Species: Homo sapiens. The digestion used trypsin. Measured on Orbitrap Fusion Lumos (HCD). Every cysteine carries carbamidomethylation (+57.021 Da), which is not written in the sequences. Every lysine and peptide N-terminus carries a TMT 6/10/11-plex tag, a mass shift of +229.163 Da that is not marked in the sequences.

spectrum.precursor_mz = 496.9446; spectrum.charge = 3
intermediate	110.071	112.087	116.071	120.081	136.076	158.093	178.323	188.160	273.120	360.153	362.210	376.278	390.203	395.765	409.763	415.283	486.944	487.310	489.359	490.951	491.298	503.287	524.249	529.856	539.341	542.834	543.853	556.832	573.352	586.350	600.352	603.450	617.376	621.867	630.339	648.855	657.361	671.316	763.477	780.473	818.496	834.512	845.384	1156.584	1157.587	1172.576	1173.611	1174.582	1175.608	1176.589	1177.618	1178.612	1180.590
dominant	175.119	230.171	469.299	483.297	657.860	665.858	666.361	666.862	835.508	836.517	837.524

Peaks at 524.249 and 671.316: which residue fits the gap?
The spacing comes out at 147.067. That corresponds to phenylalanine (F), residue mass 147.068.

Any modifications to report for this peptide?
No reportable modification.

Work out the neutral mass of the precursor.
Take the m/z, subtract 1.00728, multiply what remains by 3, and you get 1487.812 Da.

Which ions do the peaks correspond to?
175.119,y_1
230.171,cleaved tag
657.860,b_8++
483.297,b_5++
409.763,b_4++
120.081,Imm-F
556.832,b_6++
158.093,y_1-NH3
600.352,b_7++
845.384,y_7
524.249,y_4
273.120,y_2-NH3
671.316,y_5
648.855,b_8-H2O++
360.153,y_3-NH3
112.087,Imm-R-NH3

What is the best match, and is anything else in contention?
GKSSFFSDR (99%)

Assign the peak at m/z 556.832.
mz=556.832; ion=b_6++; description=the first 6 residues (GKSSFF), charge 2+